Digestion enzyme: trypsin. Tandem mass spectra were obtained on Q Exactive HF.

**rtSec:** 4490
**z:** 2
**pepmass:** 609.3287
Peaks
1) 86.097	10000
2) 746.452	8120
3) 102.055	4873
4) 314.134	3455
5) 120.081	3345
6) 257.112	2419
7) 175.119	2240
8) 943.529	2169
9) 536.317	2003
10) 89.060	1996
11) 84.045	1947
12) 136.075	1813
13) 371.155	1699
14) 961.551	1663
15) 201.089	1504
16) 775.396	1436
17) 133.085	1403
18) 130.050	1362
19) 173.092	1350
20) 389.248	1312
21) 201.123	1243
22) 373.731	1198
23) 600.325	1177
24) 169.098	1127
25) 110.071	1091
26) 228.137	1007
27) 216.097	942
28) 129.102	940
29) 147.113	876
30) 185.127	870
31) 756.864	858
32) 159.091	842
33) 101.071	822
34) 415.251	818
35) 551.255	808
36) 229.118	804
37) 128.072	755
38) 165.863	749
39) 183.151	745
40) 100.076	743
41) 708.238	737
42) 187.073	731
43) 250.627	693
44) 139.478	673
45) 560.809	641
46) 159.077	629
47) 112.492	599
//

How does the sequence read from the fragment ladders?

Precursor record: m/z 609.3287 | charge 2+ | neutral mass 1216.643 Da.

y ladder, starting at 19.018 for water plus a proton, read from the C-terminus:
y1 175.119: +156.101 = R
y3 389.248: +214.129 = a gap that could be L/I + T
y4 536.317: +147.069 = F
y6 746.452: +210.135 = a gap that could be L/I + P
y? 961.551: +215.099 = a gap that could be N + T, or Q + S
Subtract the last y ion from the whole peptide (MH+): 256.10 = possibly Q + Q

b-ion ladder, read starting at the N-terminus, from a single proton (1.007):
b1 128.072: +127.065 = V with the terminal +27.99
b2 257.112: +129.040 = E
b3 314.134: +57.022 = G
b4 371.155: +57.021 = G

Between the cleavages of b 371.155 and y 746.452, by the precursor mass: 101.05 = T

Partial sequence: [Formyl]-VEGGT{210.135}F{214.129}R.

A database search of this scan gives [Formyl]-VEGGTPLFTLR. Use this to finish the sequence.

210.135: PL, 210.137 by calculation
214.129: TL, 214.132 by calculation
Calculated mass 1216.645 Da; observed 1216.643 Da.

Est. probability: 0.90
Ions assigned: {"84.045": "E-H2O immonium", "86.097": "L/I immonium", "100.076": "a1+", "102.055": "E immonium", "120.081": "F immonium", "128.072": "b1+", "159.077": "internal GT", "175.119": "y1+", "187.073": "internal EG", "216.097": "internal GGT", "229.118": "a2+", "257.112": "b2+", "314.134": "b3+", "371.155": "b4+", "373.731": "y6++", "389.248": "y3+", "415.251": "y7-H2O++", "536.317": "y4+", "551.255": "b6-H2O+", "600.325": "prec-H2O++", "746.452": "y6+", "943.529": "y9-H2O+", "961.551": "y9+"}